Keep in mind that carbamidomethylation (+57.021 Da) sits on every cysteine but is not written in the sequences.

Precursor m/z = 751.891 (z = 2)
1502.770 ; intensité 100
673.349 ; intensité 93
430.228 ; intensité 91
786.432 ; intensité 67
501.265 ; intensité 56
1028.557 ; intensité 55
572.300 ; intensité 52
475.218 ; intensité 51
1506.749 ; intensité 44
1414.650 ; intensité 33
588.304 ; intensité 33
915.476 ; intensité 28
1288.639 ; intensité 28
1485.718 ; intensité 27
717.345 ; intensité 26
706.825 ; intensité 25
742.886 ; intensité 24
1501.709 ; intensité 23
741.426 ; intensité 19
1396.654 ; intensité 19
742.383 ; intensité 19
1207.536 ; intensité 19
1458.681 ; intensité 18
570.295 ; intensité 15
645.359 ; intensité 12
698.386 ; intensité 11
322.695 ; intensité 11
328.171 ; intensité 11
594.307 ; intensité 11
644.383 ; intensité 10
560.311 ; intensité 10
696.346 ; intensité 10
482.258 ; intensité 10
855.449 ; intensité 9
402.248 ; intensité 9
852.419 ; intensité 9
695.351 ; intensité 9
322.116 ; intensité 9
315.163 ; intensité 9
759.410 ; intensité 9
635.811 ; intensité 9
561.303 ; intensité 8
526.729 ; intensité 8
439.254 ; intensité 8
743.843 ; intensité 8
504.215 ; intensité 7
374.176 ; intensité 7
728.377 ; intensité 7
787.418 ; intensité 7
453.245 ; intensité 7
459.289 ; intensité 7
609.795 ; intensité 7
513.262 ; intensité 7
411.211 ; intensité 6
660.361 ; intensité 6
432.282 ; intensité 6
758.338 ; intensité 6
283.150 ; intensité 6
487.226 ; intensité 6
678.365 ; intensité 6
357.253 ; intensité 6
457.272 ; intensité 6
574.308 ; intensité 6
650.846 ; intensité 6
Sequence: LTMELELTAAPEGK - 0.99
PTMs: none
Elemental formula: C65H111N15O23S
Theoretical neutral mass: 1501.7698 Da
Matched intensity: 59%
Cleavages seen: 9 of 13
From protein: Beta-hexosaminidase Amuc_2136 (Amuc_2136, B2UPR7)
Residues: 627-640
Stretches of unproven order: M3-E4, P11-K14
Interpreted peaks:
1502.770 ; intensité 100 [precursor]
673.349 ; intensité 93 [y7]
430.228 ; intensité 91 [y4]
786.432 ; intensité 67 [y8]
501.265 ; intensité 56 [y5]
1028.557 ; intensité 55 [y10]
572.300 ; intensité 52 [y6]
475.218 ; intensité 51 [b4]
1506.749 ; intensité 44 [?]
1414.650 ; intensité 33 [?]
588.304 ; intensité 33 [b5]
915.476 ; intensité 28 [y9]
1288.639 ; intensité 28 [y12]
1485.718 ; intensité 27 [?]
717.345 ; intensité 26 [b6]
706.825 ; intensité 25 [?]
742.886 ; intensité 24 [precursor-H2O^2]
1501.709 ; intensité 23 [?]
741.426 ; intensité 19 [?]
1396.654 ; intensité 19 [?]
742.383 ; intensité 19 [?]
1207.536 ; intensité 19 [?]
1458.681 ; intensité 18 [?]
570.295 ; intensité 15 [b5-H2O]
645.359 ; intensité 12 [?]
698.386 ; intensité 11 [?]
322.695 ; intensité 11 [?]
328.171 ; intensité 11 [b3-H2O]
594.307 ; intensité 11 [?]
644.383 ; intensité 10 [?]
560.311 ; intensité 10 [a5]
696.346 ; intensité 10 [?]
482.258 ; intensité 10 [?]
855.449 ; intensité 9 [?]
402.248 ; intensité 9 [?]
852.419 ; intensité 9 [?]
695.351 ; intensité 9 [y13^2]
322.116 ; intensité 9 [?]
315.163 ; intensité 9 [y3-H2O]
759.410 ; intensité 9 [?]
635.811 ; intensité 9 [?]
561.303 ; intensité 8 [?]
526.729 ; intensité 8 [?]
439.254 ; intensité 8 [?]
743.843 ; intensité 8 [?]
504.215 ; intensité 7 [?]
374.176 ; intensité 7 [internal-MEL]
728.377 ; intensité 7 [?]
787.418 ; intensité 7 [?]
453.245 ; intensité 7 [?]
459.289 ; intensité 7 [?]
609.795 ; intensité 7 [?]
513.262 ; intensité 7 [?]
411.211 ; intensité 6 [?]
660.361 ; intensité 6 [?]
432.282 ; intensité 6 [?]
758.338 ; intensité 6 [?]
283.150 ; intensité 6 [?]
487.226 ; intensité 6 [?]
678.365 ; intensité 6 [?]
357.253 ; intensité 6 [?]
457.272 ; intensité 6 [?]
574.308 ; intensité 6 [?]
650.846 ; intensité 6 [?]

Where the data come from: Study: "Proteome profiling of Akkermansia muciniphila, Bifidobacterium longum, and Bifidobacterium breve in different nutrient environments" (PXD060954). Source organism: Akkermansia muciniphila ATCC BAA-835. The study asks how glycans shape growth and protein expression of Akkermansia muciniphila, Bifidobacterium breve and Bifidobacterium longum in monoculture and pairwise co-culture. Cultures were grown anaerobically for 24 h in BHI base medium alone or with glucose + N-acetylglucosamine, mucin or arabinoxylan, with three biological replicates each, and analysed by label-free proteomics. Sample details: strain: ATCC BAA-835; treatment: monoculture; medium: BHI base medium; material: cell pellet; time: 24 h. Protein cleavage by trypsin. MS/MS acquired on timsTOF Pro.